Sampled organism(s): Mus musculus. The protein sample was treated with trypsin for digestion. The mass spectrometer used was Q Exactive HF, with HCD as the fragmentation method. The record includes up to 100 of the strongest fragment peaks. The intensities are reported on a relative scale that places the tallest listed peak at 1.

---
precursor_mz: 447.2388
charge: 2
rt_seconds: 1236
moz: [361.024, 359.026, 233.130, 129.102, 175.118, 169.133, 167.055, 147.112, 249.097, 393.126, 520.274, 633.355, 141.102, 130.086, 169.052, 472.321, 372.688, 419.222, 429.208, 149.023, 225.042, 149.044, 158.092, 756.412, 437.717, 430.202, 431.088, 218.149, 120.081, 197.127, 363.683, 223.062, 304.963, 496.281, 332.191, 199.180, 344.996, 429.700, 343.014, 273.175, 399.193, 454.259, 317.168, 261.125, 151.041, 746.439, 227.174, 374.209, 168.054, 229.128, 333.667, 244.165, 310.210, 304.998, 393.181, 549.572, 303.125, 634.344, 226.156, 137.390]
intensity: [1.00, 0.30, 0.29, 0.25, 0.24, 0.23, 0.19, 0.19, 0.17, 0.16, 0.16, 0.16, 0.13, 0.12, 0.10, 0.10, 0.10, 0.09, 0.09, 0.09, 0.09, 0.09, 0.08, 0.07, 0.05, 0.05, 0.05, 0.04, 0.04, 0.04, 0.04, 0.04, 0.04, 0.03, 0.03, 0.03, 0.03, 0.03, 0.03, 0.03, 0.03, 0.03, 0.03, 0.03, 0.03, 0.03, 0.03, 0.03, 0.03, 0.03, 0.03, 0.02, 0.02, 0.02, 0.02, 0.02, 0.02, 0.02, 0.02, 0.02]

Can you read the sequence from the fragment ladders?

The precursor's neutral mass is 892.463 Da, given m/z 447.2388 and charge 2+.

The y series is read from the C-terminus and starts from water plus a proton (19.018):
y1 147.112: +128.094 = K
y2 218.149: +71.037 = A
y3 332.191: +114.042 = N
y4 419.222: +87.031 = S
y5 520.274: +101.052 = T
y6 633.355: +113.081 = L/I
y7 746.439: +113.084 = L/I
From the final y ion to the whole peptide (MH+): 147.03 = M(+15.99)

b series, read from the N-terminus, starting from a proton (1.007):
b2 261.125: +260.118 = a gap consistent with L/I + M(+15.99), or P + Y
b3 374.209: +113.084 = L/I

The assignment is M(ox)LLTSNAK, and calculation gives its mass as 892.469 Da. These steps cannot tell L from I.

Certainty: very high
Peak annotations: a2 = 233.130, y1-18 = 129.102, y1 = 147.112, y5 = 520.274, y6 = 633.355, y1-17 = 130.086, y4 = 419.222, y2 = 218.149, b2-64 = 197.127, y3 = 332.191, b2 = 261.125, y7 = 746.439, b3 = 374.209, b3-64 = 310.210